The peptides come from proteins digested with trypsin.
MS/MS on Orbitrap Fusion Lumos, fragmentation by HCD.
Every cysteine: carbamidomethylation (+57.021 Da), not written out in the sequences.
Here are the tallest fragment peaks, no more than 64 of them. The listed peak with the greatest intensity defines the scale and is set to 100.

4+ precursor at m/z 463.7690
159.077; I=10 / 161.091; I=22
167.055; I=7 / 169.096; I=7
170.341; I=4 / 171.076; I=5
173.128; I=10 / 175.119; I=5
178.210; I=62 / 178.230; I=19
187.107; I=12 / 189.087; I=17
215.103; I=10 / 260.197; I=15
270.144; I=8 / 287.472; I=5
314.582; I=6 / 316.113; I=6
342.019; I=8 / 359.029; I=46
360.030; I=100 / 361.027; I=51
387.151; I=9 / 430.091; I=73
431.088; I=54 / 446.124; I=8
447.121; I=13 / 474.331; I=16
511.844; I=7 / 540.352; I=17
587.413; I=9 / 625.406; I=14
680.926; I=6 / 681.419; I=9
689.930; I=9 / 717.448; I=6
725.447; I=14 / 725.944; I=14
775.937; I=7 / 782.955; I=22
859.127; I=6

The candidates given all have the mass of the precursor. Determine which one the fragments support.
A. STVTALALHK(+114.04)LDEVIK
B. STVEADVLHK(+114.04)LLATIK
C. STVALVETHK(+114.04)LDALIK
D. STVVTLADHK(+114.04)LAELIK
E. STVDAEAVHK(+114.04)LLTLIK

It's E: STVDAEAVHK(+114.04)LLTLIK. Count the b and y ions that match: 3 for A, 4 for B, 3 for C, 3 for D and 9 for E.

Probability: 99%
Annotation: 260.197 y2 +IK | 474.331 y4 +TL | 587.413 y5 +L | 540.352 y8²⁺ +HK(+114.04)L | 625.406 y10²⁺ +AV | 689.930 y11²⁺ +E | 725.447 y12²⁺ +A | 782.955 y13²⁺ +D | 189.087 b2 +ST | 680.926 y11-H2O²⁺ | 681.419 y11-NH3²⁺ | 171.076 b2-H2O | 270.144 b3-H2O | 161.091 a2 | 316.113 DAE internal | 387.151 DAEA internal | 725.944 y12²⁺ isotope